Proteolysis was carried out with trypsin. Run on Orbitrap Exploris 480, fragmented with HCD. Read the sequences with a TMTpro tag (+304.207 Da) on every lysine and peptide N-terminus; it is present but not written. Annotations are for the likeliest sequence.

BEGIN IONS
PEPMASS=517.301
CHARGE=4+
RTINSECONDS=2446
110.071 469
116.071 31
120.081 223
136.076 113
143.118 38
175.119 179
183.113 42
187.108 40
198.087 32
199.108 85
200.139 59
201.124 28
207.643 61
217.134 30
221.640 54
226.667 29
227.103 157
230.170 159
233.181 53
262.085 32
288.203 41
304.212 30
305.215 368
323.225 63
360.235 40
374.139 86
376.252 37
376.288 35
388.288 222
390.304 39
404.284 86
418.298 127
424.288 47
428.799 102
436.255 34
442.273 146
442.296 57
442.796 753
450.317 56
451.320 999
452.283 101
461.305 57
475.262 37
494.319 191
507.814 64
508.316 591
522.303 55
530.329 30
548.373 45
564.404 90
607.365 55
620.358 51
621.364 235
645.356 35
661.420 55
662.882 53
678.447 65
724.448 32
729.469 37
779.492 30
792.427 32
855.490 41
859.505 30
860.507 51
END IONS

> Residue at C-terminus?
K (lysine).

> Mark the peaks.
- 120.08: imm F
- 199.11: int. PE-CO
- 227.10: int. PE
- 262.09: int. M[Oxidation]N
- 305.22: tag ion
- 374.14: int. PEM[Oxidation]
- 424.29: a1
- 442.80: b2^2
- 451.32: y1
- 452.28: b1
- 508.32: b3^2
- 564.40: y2
- 621.36: b5^2
- 661.42: y3-NH3
- 678.45: y3

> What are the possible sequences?
1. FKMPEM[Oxidation]NIK, near certain, 99%

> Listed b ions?
b1, b2, b3 and b5.